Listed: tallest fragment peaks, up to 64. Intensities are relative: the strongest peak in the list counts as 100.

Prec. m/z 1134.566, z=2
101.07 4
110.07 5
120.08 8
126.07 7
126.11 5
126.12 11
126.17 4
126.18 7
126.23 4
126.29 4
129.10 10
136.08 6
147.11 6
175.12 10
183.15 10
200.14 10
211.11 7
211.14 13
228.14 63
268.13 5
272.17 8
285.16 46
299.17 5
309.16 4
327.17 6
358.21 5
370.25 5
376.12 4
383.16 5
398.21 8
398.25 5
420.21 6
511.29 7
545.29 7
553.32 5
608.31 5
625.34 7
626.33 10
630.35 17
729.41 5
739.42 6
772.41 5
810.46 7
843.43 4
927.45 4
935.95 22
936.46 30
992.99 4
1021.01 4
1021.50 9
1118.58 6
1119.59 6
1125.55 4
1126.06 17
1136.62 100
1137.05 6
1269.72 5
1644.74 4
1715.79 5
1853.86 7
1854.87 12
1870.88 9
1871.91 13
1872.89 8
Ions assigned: Imm-F = 120.08, Imm-Y = 136.08, y1 = 175.12, a2 = 200.14, b2-NH3 = 211.11, b2 = 228.14, b3-NH3 = 268.13, y2 = 272.17, b3 = 285.16, internal-PIF = 358.21, y15²⁺ = 935.95, y15²⁺+i = 936.46, y17²⁺ = 1021.01, parent-NH3²⁺ = 1126.06, y15-NH3 = 1853.86, y15-NH3+i = 1854.87
Likeliest peptide: NLGIPIFFSEYGC[+57.0215]NEVRPR
Est. probability: 90%
Formula: C102H154N28O29S
Theoretical neutral mass: 2267.1157 Da
Intensity explained: 39%
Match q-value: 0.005
From protein: pH-responsive protein 2 (PHR2, O13318)
Protein positions: 251-269
Measured neutral mass: 2267.117 Da

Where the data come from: Sample from Candida albicans. The sample: material: isolated mitochondria; extract: FASP trypsin digest. The proteins had been digested by trypsin. The mass spectrometer used was LTQ Orbitrap Elite, with HCD as the fragmentation method.